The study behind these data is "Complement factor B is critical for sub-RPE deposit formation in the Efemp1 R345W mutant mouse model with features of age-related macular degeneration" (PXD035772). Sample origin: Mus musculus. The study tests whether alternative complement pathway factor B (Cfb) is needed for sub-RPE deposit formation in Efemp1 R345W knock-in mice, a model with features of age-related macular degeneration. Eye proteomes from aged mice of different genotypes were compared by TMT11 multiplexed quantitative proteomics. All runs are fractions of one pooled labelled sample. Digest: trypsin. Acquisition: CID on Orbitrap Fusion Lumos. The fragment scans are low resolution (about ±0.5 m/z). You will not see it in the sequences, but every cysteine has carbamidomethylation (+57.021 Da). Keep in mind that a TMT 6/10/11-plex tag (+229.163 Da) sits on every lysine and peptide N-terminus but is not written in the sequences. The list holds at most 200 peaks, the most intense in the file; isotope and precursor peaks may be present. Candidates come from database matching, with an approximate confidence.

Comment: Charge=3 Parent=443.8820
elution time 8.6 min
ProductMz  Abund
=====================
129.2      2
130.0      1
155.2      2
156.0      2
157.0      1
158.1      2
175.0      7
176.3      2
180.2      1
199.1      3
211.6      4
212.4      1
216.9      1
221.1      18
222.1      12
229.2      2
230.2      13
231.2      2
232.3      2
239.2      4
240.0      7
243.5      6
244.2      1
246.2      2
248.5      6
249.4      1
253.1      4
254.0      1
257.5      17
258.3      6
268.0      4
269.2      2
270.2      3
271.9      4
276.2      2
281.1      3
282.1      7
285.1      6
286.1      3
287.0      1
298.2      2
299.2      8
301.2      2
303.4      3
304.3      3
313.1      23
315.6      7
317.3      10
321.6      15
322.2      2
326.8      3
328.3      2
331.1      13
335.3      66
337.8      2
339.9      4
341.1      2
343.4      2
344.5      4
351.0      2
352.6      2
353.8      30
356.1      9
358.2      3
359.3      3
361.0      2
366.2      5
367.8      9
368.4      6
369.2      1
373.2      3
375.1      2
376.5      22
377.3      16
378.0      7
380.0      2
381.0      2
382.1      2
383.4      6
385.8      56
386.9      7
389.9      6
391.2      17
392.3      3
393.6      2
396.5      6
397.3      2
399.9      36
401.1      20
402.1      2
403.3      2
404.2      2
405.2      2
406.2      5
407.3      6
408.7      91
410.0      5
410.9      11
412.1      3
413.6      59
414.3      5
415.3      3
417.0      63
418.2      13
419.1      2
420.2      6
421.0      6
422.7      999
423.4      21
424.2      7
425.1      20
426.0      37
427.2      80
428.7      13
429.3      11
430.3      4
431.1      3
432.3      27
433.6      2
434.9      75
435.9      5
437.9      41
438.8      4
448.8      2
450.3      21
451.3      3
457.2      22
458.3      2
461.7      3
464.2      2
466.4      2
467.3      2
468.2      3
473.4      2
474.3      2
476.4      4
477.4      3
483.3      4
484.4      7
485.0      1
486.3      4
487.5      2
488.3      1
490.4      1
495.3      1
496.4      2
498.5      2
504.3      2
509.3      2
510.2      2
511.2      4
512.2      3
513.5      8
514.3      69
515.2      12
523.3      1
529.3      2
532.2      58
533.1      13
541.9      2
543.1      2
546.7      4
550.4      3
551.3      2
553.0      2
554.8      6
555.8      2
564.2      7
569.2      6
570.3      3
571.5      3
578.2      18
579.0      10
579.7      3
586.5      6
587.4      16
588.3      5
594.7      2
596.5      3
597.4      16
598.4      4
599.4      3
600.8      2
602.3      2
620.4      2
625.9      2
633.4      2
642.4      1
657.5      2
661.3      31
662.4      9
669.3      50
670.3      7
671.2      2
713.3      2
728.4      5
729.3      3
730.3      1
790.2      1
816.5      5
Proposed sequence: M(ox)HFHDNQR
Estimated probability: 0.99
PTMs: oxidation on M1 | Molecular formula: C53[13C]4H85N18[15N]O16S | Cleavages seen: 4 of 7 | Neutral mass: 1328.624 Da
Ion assignments: 335.3 (y5++) | 408.7 (y6++) | 437.9 (precursor-H2O+++) | 457.2 (b5++) | 532.2 (y4) | 533.1 (y4 isotope) | 661.3 (b3) | 662.4 (b3 isotope) | 669.3 (y5) | 670.3 (y5 isotope)